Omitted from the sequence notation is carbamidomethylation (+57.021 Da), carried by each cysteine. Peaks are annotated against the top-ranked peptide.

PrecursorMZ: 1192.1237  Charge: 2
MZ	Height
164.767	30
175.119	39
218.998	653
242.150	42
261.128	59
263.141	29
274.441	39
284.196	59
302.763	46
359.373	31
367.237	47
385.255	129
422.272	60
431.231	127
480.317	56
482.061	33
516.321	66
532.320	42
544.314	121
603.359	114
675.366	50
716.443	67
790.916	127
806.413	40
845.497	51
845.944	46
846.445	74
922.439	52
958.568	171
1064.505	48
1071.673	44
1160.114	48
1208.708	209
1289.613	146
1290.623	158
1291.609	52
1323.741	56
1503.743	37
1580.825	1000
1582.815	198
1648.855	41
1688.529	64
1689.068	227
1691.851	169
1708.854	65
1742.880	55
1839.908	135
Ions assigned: 175.119: y1+ +R, 385.255: y3+ +PL, 532.320: y4+ +F, 603.359: y5+ +A, 716.443: y6+ +I, 845.497: y7+ +E, 958.568: y8+ +I, 1208.708: y10+ +HI, 1323.741: y11+ +D, 1580.825: y13+ +PC, 790.916: y13++, 1708.854: y14+ +Q, 1839.908: y15+ +M, 284.196: b3+ +GIL, 431.231: b4+ +M[+15.9949], 544.314: b5+ +L, 675.366: b6+ +M, 1691.851: y14-NH3+, 845.944: y14-H2O++, 480.317: b5-CH4SO+, 516.321: a5+, 1160.114: precursor-CH4SO++, 261.128: internal-LM[+15.9949], 846.445: y14-H2O++ isotope
Assignment: GILM[+15.9949]LMQPCDHIIEIAFPLR, near certain, 99%
Molecular formula: C107H175N27O28S3; Calculated monoisotopic mass: 2382.2262 Da; Precursor error: +2.8 ppm; Share of listed intensity explained: 59%; Bond coverage: 14 of 19; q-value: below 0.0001; Observed mass: 2382.233 Da

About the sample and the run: This one is from Drosophila melanogaster. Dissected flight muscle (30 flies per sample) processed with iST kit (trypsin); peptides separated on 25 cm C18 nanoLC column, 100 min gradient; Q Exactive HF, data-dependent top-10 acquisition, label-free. Sample details: material: flight muscle. Proteolytic enzyme: trypsin. Instrument: Q Exactive HF; fragmentation: HCD.